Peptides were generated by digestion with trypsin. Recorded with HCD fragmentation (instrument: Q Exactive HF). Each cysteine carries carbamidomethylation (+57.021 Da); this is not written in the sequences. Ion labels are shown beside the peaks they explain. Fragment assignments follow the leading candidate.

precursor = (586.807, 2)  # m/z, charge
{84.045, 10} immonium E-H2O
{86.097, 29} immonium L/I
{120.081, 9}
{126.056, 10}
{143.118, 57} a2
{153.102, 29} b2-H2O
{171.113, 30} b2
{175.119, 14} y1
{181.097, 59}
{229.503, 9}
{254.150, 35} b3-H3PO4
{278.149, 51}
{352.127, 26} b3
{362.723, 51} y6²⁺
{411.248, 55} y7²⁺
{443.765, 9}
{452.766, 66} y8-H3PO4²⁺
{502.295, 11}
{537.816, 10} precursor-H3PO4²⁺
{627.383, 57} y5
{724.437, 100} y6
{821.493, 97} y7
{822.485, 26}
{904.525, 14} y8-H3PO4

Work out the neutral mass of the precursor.
It is 1171.599 Da, since (m/z − 1.00728) × 2 gives that value.

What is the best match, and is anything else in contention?
AVT[Phospho]PPPILER - near certain, 99%

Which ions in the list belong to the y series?
y1, y5, y6 and y7.

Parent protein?
X chromosome NonDisjunction factor (xnd-1, O45134), residues 240 to 249.

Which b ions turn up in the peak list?
b2 and b3.